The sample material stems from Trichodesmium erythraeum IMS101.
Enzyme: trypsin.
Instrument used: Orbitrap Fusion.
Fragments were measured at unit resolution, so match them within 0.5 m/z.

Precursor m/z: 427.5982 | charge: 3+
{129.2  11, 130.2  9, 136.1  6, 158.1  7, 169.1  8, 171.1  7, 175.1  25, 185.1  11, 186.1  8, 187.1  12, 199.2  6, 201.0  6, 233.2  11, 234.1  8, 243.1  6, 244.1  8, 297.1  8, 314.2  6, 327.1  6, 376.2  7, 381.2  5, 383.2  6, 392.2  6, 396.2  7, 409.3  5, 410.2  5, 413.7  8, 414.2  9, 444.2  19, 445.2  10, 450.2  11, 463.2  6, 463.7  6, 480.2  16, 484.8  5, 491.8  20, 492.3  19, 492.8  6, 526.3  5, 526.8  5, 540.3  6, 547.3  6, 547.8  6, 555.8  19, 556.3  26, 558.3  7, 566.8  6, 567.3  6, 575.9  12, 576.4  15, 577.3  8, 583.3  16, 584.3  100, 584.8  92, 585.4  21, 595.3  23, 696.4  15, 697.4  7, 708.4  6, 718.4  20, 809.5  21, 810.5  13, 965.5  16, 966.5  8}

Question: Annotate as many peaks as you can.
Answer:
y1+	175.1
y4+	444.2
y7++	414.2
y8++	463.2
y9++	491.8
y10++	556.3
y11++	584.3
b2+	171.1
y1-NH3+	158.1
y5-NH3+	583.3
y6-NH3+	696.4
y7-NH3+ or a8+	809.5
y6-NH3+ M+1	697.4

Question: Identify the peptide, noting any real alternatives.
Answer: IGQGVLIRPTAR
How sure: secure, 99%

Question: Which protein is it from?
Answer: Transferase hexapeptide repeat (Tery_3435, Q10YZ6), residues 63 to 74.

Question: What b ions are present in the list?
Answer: b2.

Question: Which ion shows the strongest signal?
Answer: The peak at m/z 584.3 is assigned to y11++, which represents the last 11 residues (GQGVLIRPTAR), charge 2+.